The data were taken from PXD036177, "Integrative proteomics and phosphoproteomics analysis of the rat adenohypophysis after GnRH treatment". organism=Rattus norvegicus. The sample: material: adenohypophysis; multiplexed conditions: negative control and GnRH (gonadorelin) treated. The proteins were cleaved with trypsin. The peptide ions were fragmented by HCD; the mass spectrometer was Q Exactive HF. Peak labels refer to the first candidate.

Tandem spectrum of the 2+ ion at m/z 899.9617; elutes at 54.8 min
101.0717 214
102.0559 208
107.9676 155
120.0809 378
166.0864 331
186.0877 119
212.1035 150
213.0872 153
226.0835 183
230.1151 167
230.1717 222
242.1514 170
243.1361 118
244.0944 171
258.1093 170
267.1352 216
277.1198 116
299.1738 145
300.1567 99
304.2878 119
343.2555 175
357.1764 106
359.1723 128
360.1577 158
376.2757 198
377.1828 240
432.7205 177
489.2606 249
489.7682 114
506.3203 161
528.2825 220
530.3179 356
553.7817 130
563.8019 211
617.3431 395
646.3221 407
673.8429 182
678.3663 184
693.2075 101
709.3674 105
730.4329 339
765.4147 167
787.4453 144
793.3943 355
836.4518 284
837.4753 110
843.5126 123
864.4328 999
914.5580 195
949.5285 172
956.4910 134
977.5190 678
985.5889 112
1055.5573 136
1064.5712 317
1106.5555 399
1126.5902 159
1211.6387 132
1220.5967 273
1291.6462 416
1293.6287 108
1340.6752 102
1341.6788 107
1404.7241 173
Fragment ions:
166.0864 → y1
267.1352 → y2
343.2555 → b1
506.3203 → b2
678.3663 → b4
793.3943 → b5
864.4328 → b6
977.5190 → b7
1106.5555 → b8
1220.5967 → b9
1291.6462 → b10
1404.7241 → b11
377.1828 → y3-H2O
949.5285 → a7
299.1738 → int. NAL
300.1567 → int. DAL
357.1764 → int. LEN
101.0717 → Imm-Q
102.0559 → Imm-E
120.0809 → Imm-F
230.1717 → tag ion
Peptide: (tmt)-LYGDDALENALQTF (99%)
Modified residues: a TMT 6/10/11-plex tag on the N-terminus
Molecular formula: C78[13C]4H124N17[15N]O27
Precursor error: +5.6 ppm
Share of listed intensity explained: 45%
Backbone bonds with an ion: 12 of 13
From protein: Exportin 7 (Xpo7, F1LQM9)
Position in protein: 856-869
Protein's organism: Rattus norvegicus
Precursor neutral mass: 1797.909 Da